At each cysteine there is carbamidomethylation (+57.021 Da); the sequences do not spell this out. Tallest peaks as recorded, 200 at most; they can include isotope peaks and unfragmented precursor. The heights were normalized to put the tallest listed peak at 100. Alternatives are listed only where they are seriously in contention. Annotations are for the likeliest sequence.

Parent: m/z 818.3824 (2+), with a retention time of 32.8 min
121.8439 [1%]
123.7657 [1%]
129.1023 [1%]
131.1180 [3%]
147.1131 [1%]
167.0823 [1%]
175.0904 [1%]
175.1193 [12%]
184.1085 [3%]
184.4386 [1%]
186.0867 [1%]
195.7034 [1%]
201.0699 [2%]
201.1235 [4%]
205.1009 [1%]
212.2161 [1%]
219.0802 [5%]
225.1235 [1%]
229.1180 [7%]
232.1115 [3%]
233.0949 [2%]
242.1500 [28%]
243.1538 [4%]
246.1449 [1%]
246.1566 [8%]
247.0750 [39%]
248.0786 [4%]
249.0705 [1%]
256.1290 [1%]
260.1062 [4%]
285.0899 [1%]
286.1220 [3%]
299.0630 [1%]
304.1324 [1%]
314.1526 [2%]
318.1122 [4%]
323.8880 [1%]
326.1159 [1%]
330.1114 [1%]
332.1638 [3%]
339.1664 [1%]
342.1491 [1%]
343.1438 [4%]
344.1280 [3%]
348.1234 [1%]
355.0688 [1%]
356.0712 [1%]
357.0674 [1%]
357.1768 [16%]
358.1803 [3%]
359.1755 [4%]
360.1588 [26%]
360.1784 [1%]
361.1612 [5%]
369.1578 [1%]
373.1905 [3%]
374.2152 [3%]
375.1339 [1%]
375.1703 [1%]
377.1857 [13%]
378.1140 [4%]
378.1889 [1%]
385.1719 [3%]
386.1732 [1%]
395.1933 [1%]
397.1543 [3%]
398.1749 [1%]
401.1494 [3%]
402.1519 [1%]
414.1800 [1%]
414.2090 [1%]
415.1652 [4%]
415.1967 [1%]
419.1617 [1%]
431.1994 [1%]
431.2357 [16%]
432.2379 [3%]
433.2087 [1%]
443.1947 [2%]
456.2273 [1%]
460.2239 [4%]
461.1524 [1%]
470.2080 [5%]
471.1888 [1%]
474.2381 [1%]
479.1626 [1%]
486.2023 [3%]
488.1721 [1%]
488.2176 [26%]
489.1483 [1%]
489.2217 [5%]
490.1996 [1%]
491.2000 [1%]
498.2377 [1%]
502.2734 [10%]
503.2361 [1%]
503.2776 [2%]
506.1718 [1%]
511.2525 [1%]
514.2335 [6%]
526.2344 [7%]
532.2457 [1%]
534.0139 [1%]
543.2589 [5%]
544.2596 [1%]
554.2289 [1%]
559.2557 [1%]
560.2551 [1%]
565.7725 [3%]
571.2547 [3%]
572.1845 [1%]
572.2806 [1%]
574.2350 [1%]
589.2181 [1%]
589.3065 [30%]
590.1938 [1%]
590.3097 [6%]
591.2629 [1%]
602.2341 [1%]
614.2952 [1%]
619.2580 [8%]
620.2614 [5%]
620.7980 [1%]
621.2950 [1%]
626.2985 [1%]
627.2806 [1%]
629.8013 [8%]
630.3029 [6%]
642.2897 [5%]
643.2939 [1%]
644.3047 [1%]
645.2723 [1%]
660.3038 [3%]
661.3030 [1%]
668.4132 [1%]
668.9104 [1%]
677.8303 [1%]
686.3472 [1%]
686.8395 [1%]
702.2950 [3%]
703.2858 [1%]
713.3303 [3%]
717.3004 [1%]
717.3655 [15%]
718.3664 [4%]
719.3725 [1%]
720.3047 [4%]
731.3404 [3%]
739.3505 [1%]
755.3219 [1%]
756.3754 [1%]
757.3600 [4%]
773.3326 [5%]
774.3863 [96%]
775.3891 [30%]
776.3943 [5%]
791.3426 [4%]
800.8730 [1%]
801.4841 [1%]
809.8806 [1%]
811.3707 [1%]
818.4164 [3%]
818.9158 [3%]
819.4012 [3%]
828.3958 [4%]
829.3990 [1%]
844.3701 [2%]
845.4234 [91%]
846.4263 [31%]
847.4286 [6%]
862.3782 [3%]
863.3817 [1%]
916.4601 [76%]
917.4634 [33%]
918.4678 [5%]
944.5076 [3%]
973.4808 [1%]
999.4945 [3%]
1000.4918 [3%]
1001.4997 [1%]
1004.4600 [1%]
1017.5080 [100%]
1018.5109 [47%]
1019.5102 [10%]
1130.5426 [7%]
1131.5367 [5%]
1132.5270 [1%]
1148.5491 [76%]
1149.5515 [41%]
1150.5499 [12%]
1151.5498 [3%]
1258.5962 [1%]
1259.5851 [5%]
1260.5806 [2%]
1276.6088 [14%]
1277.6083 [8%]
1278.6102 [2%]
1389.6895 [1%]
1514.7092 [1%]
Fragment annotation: 175.1193 y1 +R, 246.1566 y2 +A, 374.2152 y3 +Q, 431.2357 y4 +G, 502.2734 y5 +A, 589.3065 y6 +S, 717.3655 y7 +Q, 774.3863 y8 +G, 845.4234 y9 +A, 916.4601 y10 +A, 1017.5080 y11 +T, 1148.5491 y12 +M, 1276.6088 y13 +Q, 1389.6895 y14 +L, 247.0750 b2 +MD, 360.1588 b3 +L, 488.2176 b4 +Q, 619.2580 b5 +M, 720.3047 b6 +T, 791.3426 b7 +A, 862.3782 b8 +A, 414.2090 y4-NH3, 572.2806 y6-NH3, 756.3754 y8-H2O, 757.3600 y8-NH3, 828.3958 y9-NH3, 999.4945 y11-H2O, 1130.5426 y12-H2O, 565.7725 y12-H2O++, 1258.5962 y13-H2O, 1259.5851 y13-NH3, 629.8013 y13-H2O++, 686.3472 y14-H2O++, 686.8395 y14-NH3++, 342.1491 b3-H2O, 470.2080 b4-H2O, 471.1888 b4-NH3, 602.2341 b5-NH3, 702.2950 b6-H2O, 703.2858 b6-NH3, 773.3326 b7-H2O, 844.3701 b8-H2O, 219.0802 a2, 332.1638 a3, 460.2239 a4, 591.2629 a5, 186.0867 internal GQ, 201.1235 internal DL-CO, 205.1009 internal MT-CO, 229.1180 internal DL, 232.1115 internal QM-CO, 233.0949 internal MT, 242.1500 internal LQ, 260.1062 internal QM, 286.1220 internal MTA-H2O, 304.1324 internal MTA, 357.1768 internal DLQ, 373.1905 internal LQM, 375.1703 internal MTAA, 474.2381 internal LQMT, 243.1538 internal LQ iso1, 248.0786 b2 iso1, 358.1803 internal DLQ iso1, 361.1612 b3 iso1, 432.2379 y4 iso1, 489.2217 b4 iso1, 503.2776 y5 iso1, 590.3097 y6 iso1, 620.2614 b5 iso1, 630.3029 y13-H2O++ iso1, 718.3664 y7 iso1, 719.3725 y7 iso2, 775.3891 y8 iso1, 776.3943 y8 iso2, 829.3990 y9-NH3 iso1, 846.4263 y9 iso1, 847.4286 y9 iso2, 863.3817 b8 iso1, 917.4634 y10 iso1, 918.4678 y10 iso2, 1000.4918 y11-H2O iso1, 1001.4997 y11-H2O iso2, 1018.5109 y11 iso1, 1019.5102 y11 iso2, 1131.5367 y12-H2O iso1, 1149.5515 y12 iso1, 1150.5499 y12 iso2, 1151.5498 y12 iso3, 1260.5806 y13-NH3 iso1, 1277.6083 y13 iso1, 1278.6102 y13 iso2
Best match: MDLQMTAAGQSAGQAR [99%]
Calculated mass: 1634.7505 Da; Precursor mass error: -0.1 ppm; Cleavages seen: 14 of 15; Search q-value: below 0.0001; From protein: Membrane protein (H16_A0993, Q0KCY5); Location: 164-179; Organism: Cupriavidus necator; Order not fixed by the main ion series: M1-D2

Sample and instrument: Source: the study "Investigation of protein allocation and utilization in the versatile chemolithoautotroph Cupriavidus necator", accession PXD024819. The sample under study is from Cupriavidus necator H16. The sample: strain: H16 (DSM 428); genome: GCA_000009285.2; material: whole cells; setting: chemostat steady state; medium: minimal medium, ammonium limitation (fructose carbon source); dilution rate: 0.20 per hour. The proteins underwent trypsin digestion. The instrument was Q Exactive HF, and the fragmentation method was HCD.